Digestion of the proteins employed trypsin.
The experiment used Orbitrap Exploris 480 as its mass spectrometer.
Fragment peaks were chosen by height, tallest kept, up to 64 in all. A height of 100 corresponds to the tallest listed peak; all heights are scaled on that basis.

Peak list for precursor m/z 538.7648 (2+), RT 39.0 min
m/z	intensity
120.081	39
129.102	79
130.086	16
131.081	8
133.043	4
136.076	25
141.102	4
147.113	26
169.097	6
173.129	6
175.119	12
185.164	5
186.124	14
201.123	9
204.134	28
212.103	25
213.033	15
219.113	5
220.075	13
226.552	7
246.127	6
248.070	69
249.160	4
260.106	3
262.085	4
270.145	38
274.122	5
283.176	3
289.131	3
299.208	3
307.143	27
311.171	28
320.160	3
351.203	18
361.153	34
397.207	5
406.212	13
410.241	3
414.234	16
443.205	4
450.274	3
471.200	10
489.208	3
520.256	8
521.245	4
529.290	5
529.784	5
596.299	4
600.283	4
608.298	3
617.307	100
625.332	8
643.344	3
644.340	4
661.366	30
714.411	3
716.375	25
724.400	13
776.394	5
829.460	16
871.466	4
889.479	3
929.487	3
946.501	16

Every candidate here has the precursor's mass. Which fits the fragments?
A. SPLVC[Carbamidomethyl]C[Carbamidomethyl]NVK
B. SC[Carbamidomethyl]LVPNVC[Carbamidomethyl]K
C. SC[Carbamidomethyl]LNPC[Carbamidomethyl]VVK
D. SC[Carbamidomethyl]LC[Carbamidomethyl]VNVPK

B (SC[Carbamidomethyl]LVPNVC[Carbamidomethyl]K). For the b and y ions, the match counts are 2 for A, 9 for B, 5 for C and 5 for D.

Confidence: near certain
Ion assignments:
y1	147.11
y2	307.14
y3	406.21
y4	520.26
y5	617.31
y6	716.38
y7	829.46
b2	248.07
b3	361.15
y1-H2O	129.10
y1-NH3	130.09
y2-H2O	289.13
y5-NH3	600.28
a2	220.08
internal-VPN	311.17
internal-VPNV	410.24
internal-PNVC[Carbamidomethyl]	471.20
imm(C(cam))	133.04
Probable co-eluting peptide: KGLDPNVFGK [z=2] - b2 186.12, y2 204.13, b3 299.21, y3 351.20, b4 414.23, y4 450.27, b6 625.33, y6 661.37, b7 724.40, y7 776.39, b8 871.47, y8 889.48, y9 946.50